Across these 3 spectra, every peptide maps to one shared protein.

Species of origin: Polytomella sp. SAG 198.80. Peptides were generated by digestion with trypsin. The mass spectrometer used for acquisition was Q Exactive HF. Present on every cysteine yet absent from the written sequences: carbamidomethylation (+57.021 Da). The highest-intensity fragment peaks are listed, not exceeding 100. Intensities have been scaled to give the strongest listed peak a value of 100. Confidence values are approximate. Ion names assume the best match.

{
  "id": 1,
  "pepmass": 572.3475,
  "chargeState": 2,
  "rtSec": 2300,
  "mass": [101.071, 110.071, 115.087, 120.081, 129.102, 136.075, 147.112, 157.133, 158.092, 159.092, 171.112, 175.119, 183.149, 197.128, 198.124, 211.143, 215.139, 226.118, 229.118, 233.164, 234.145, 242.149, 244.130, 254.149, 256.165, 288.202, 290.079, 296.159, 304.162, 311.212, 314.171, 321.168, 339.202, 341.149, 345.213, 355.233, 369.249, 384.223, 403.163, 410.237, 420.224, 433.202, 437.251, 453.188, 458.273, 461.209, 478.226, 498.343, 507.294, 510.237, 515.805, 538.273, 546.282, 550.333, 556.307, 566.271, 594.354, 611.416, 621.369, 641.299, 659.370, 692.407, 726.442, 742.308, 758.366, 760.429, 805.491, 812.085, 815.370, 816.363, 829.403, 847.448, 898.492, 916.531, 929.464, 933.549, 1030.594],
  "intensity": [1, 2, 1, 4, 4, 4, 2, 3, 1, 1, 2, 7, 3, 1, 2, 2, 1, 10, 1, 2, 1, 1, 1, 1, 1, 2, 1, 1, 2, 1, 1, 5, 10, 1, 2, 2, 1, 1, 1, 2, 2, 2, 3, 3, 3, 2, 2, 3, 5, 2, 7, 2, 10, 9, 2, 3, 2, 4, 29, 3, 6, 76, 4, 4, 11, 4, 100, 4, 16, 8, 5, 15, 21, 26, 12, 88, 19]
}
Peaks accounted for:
175.119,y1
437.251,y3
550.333,y4
621.369,y5
692.407,y6
805.491,y7
933.549,y8
1030.594,y9
515.805,y9^2
211.143,b2
339.202,b3
594.354,b6
158.092,y1-17
420.224,y3-17
916.531,y8-17
507.294,y9-17^2
183.149,a2
198.124,int PQ-28
226.118,int PQ
242.149,int QL
256.165,int LAA
355.233,int AAIV
369.249,int LAAI
384.223,int QLAA
410.237,int PQLA
101.071,immonium Q
136.075,immonium Y
Candidate sequences:
- LPQLAAIVYR 99%

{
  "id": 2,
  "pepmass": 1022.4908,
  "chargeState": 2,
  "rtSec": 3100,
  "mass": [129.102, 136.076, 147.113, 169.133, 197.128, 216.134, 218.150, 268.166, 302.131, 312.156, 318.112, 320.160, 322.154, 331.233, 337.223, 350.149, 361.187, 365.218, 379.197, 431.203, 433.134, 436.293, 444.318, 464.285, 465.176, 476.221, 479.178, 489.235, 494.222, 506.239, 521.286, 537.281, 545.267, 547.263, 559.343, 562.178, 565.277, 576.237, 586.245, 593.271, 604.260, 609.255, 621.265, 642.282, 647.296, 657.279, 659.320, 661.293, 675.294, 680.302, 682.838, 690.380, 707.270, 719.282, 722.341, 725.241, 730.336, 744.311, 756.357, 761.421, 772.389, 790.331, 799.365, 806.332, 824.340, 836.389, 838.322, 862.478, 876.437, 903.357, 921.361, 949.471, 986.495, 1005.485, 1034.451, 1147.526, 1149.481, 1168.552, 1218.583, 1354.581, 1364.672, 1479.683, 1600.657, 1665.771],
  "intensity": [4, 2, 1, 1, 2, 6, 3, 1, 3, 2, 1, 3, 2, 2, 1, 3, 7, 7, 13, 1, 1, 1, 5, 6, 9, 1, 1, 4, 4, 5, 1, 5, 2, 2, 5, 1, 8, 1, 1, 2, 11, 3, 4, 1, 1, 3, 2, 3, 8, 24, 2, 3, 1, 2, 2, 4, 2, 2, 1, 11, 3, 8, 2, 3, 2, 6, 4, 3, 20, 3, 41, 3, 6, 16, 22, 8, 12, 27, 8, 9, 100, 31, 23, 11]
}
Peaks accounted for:
147.113,y1
218.150,y2
331.233,y3
444.318,y4
559.343,y5
690.380,y6
761.421,y7
1005.485,y9
1364.672,y12
682.838,y12^2
1479.683,y13
1665.771,y14
216.134,b2
379.197,b3
565.277,b4
680.302,b5
642.282,b10^2
1354.581,b11
1600.657,b13
129.102,y1-18
361.187,b3-18
547.263,b4-18
537.281,a4
312.156,int DPV
318.112,int DAM
322.154,int YW-28
350.149,int YW
465.176,int YWD
479.178,int YEDA
489.235,int PVYE
593.271,int KYWD
604.260,int PVYED
675.294,int PVYEDA
136.076,immonium Y
Candidate sequences:
- SKYWDPVYEDAMDLIAK 99%
Another precursor seems to contribute: VPPAVPGIMFLSGGQSEM[+15.9949]EATLNLNSM[+15.9949]NK (3+), giving b2 197.128, b4 365.218, b5 464.285, y7 836.389, b9 862.478, y8 949.471

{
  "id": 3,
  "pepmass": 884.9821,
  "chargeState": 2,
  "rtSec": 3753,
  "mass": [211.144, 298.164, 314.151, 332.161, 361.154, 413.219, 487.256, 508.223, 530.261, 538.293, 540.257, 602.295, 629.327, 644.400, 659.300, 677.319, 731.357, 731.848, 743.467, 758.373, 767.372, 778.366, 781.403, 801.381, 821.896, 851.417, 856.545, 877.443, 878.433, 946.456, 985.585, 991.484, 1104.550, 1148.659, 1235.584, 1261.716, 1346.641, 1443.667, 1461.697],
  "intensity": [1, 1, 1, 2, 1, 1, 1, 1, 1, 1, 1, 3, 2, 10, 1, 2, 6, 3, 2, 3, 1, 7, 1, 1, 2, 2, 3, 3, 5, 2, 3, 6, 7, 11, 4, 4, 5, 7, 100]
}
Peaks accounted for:
644.400,y6
743.467,y7
856.545,y8
985.585,y9
1148.659,y10
361.154,b3
508.223,b4
Candidate sequences:
- M[+15.9949]VNFLYEIVPTVLSK 99%

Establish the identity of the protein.
Citrate synthase (PPAR00522_LOCUS15355, A0A6U0X887, Polytomella parva).

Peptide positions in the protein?
SKYWDPVYEDAMDLIAK (194-210), LPQLAAIVYR (211-220), MVNFLYEIVPTVLSK (377-391).

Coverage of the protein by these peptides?
42/463 residues (9%).